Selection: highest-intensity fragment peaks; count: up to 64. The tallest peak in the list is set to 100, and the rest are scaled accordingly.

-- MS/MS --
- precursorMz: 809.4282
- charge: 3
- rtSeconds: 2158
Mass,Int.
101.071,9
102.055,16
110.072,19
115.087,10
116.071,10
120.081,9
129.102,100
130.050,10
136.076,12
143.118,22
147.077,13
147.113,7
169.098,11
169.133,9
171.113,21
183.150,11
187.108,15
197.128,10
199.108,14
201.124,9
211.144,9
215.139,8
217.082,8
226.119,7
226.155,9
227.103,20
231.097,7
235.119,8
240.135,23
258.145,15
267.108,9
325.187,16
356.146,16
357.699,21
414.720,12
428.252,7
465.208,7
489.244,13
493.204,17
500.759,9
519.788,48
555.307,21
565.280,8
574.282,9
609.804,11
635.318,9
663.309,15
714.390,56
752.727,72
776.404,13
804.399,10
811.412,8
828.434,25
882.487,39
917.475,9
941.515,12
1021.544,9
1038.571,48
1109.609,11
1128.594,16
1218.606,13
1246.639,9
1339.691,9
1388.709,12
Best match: VAPEEHPTLLTEAPLNPKANRE
Reliability: high, 90%
Modified residues: none
Chemical formula: C106H172N30O35
Calculated mass: 2425.2601 Da
Bond coverage: 10 of 21
Protein: Skeletal muscle alpha-actin (Q6TKP3)
Position in protein: 98-119
Observed mass: 2425.263 Da
Residues the ladder does not order: P3-H6, P7-L10, T11-E12, P17-K18, A19-E22
Annotated peaks:
102.055 → immonium E
110.072 → immonium H
130.050 → y1-H2O
143.118 → a2
169.098 → int. AP
171.113 → b2
183.150 → int. PL-CO
197.128 → int. TL-H2O
199.108 → int. PT
211.144 → int. PL
215.139 → int. TL
226.155 → int. PK
227.103 → int. PE
231.097 → int. TE
235.119 → int. HP
267.108 → int. EH
325.187 → int. PLN
356.146 → int. PEE
357.699 → y6^2
414.720 → y7^2
465.208 → int. EHPT
489.244 → y4
493.204 → int. PEEH
519.788 → y9^2
555.307 → y10^2
635.318 → a6
663.309 → b6
714.390 → y6
752.727 → y20^3
776.404 → y21^3
811.412 → y7-NH3
828.434 → y7
882.487 → y16^2
941.515 → y8
1021.544 → y9-NH3
1038.571 → y9
1109.609 → y10
1128.594 → y20^2
1339.691 → y12
1388.709 → b13

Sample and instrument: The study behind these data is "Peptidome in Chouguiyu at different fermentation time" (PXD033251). Origin (species): Siniperca chuatsi. The sample: material: fermented fish (Chouguiyu); treatment: spontaneous fermentation; time: 8 days fermentation; extract: peptide extract (0.01 M HCl, ethanol deproteinised). No digest: the peptides were measured without adding a protease. Precursors were fragmented using HCD; instrument: Q Exactive HF.